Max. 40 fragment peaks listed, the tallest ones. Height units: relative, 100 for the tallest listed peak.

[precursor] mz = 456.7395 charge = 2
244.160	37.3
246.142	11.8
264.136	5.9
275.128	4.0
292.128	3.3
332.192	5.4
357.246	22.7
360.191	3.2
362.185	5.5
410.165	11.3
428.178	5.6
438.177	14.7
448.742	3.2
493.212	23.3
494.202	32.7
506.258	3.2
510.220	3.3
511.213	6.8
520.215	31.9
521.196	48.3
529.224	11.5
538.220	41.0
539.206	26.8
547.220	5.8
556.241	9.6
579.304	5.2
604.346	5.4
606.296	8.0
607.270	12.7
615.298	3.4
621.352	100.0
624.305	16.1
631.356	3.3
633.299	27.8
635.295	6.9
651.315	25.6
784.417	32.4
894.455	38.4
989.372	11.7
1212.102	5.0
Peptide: QYYTIPK
Match confidence: 80%
Also possible: none in contention
Precursor neutral mass: 911.464 Da
Matched peaks: y5 621.352, b4-H2O 538.220, y2 244.160, y6 784.417, b4-NH3 539.206, b5-H2O 651.315, y3 357.246, YYT-H2O internal 410.165, b4 556.241, a2 264.136, YYT internal 428.178, y5-NH3 604.346, b2 292.128

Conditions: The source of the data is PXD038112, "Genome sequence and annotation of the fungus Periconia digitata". Source organism: Periconia digitata. Experimental condition: strain: Y3 (CNCM I-4278); material: mycelium. Digestion was done with trypsin. Instrument: timsTOF Pro.